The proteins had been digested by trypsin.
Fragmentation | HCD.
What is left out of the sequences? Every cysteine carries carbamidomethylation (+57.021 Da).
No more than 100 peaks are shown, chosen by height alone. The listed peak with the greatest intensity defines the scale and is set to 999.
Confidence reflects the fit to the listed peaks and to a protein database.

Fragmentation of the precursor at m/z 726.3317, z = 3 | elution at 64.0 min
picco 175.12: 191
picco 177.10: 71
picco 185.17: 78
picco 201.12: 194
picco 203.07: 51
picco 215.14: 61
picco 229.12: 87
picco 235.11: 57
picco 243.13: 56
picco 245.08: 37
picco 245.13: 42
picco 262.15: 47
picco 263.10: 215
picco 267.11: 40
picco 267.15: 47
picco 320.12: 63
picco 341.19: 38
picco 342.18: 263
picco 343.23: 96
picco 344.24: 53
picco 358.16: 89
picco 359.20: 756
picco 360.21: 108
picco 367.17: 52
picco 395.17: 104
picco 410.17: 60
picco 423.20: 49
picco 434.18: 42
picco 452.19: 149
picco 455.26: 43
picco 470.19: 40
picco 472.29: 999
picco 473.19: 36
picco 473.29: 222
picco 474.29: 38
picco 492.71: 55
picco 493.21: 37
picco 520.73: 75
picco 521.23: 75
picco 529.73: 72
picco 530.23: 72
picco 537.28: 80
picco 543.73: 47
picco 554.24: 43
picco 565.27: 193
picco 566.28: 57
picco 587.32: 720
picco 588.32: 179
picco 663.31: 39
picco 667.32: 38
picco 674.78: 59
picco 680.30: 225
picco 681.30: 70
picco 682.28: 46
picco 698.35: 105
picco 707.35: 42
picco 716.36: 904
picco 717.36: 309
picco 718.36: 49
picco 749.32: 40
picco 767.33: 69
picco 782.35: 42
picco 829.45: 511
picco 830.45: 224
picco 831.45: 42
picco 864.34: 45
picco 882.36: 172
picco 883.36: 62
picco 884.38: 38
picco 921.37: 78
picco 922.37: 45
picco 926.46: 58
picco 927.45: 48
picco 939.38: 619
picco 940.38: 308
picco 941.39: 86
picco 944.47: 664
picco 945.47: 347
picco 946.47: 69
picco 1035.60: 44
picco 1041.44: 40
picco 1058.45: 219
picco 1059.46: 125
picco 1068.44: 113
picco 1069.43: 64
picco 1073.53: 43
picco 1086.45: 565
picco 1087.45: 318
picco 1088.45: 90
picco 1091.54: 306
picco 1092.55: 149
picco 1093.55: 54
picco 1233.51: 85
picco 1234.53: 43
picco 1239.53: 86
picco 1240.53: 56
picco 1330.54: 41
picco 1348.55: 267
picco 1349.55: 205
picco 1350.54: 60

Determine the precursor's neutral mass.
A neutral mass of 2175.973 Da follows from (m/z − 1.00728) × 3.

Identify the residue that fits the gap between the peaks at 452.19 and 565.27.
gap=113.08; residue=leucine or isoleucine (L/I); residue mass=113.08

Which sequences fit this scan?
GAEHGIDSDGFFDLEDLPSR
Reliability: almost certain

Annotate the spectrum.
y4 (472.29); y6 (716.36); y3 (359.20); y5 (587.32); y8 (944.47); b10 (939.38); b11 (1086.45); y7 (829.45); y8 13C (945.47); b11 13C (1087.45); y6 13C (717.36); b10 13C (940.38); y9 (1091.54); b13 (1348.55); y3-17 (342.18); b7 (680.30); y7 13C (830.45); y4 13C (473.29); a11 (1058.45); int(FD) (263.10); b13 13C (1349.55); int(ID-28) (201.12); b6 (565.27); y1 (175.12); y5 13C (588.32); b9 (882.36); b5 (452.19); y9 13C (1092.55); a11 13C (1059.46); b11-18 (1068.44); y3 13C (360.21); y6-18 (698.35); b4 (395.17); b11 13C2 (1088.45); int(DLE) (358.16); int(ID) (229.12); b10 13C2 (941.39); b12 (1233.51); a6 (537.28); b10-18 (921.37); b7 13C (681.30); b8 (767.33); y8 13C2 (946.47); b11-18 13C (1069.43); int(DGF) (320.12); b9 13C (883.36); int(LE-28) (215.14); b13 13C2 (1350.54); int(FFD) (410.17); b13^2 (674.78); y8-18 (926.46); b6 13C (566.28); int(FD-28) (235.11); int(LE) (243.13); y9 13C2 (1093.55); a4 (367.17); int(DS) (203.07); y6 13C2 (718.36); int(HGID) (423.20); y8-17 (927.45); b11^2 (543.73); y2 (262.15); b10-18 13C (922.37); b9-18 (864.34); y4-17 (455.26); y9-18 (1073.53); b12 13C (1234.53); y7 13C2 (831.45); y2-17 (245.13); b5-18 (434.18); b13-18 (1330.54); int(EH) (267.11); b10^2 (470.19); b8-18 (749.32); y4 13C2 (474.29); y3-18 (341.19); int(ED) (245.08); int(DLED) (473.19)

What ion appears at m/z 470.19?
What appears at m/z 470.19 is b10^2, namely the first 10 residues (GAEHGIDSDG), charge 2+.

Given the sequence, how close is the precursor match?
m/z (calc) = 726.3309; error = +1.1 ppm.

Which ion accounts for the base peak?
The signal at m/z 472.29 is annotated y4: the last 4 residues (LPSR), charge 1+.